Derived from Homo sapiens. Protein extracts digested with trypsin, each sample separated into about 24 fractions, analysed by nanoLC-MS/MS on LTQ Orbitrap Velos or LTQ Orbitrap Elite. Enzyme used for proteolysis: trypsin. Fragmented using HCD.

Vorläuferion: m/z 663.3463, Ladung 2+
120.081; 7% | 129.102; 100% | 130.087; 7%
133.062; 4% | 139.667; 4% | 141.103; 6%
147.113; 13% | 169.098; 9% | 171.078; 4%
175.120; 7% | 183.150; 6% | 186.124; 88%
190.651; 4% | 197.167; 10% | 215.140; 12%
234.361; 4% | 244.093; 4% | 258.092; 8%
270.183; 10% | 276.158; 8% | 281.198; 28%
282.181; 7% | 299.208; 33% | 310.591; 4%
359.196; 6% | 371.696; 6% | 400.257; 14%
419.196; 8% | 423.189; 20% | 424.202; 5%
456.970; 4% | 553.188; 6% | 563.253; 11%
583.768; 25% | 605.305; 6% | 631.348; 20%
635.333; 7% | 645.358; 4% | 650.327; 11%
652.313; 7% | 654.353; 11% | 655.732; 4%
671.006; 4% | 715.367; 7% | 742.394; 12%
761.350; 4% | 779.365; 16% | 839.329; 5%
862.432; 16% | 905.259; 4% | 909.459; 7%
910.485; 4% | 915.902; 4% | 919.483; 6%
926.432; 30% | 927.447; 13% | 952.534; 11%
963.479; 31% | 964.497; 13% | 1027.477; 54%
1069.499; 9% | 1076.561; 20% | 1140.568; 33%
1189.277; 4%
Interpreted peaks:
m/z 147.113: y1
m/z 276.158: y2
m/z 423.189: y3
m/z 650.327: y5
m/z 779.365: y6
m/z 926.432: y7
m/z 1027.477: y8
m/z 1140.568: y9
m/z 186.124: b2
m/z 299.208: b3
m/z 400.257: b4
m/z 129.102: y1-H2O
m/z 130.087: y1-NH3
m/z 359.196: y3-CH4SO
m/z 715.367: y6-CH4SO
m/z 761.350: y6-H2O
m/z 862.432: y7-CH4SO
m/z 963.479: y8-CH4SO
m/z 1076.561: y9-CH4SO
m/z 169.098: b2-NH3
m/z 281.198: b3-H2O
m/z 282.181: b3-NH3
m/z 631.348: precursor-CH4SO(2+)
m/z 215.140: internal-LT
m/z 244.093: internal-EN
m/z 120.081: imm(F)
Candidate: GKLTFENIM[Oxidation]EK
Match confidence: 99%
Competing matches: n/a
Modifications: oxidation on M9 | Elemental formula: C58H96N14O19S | Theoretical neutral mass: 1324.6697 Da | Matched intensity: 69% | Bonds covered: 8 of 10 | Observed mass: 1324.678 Da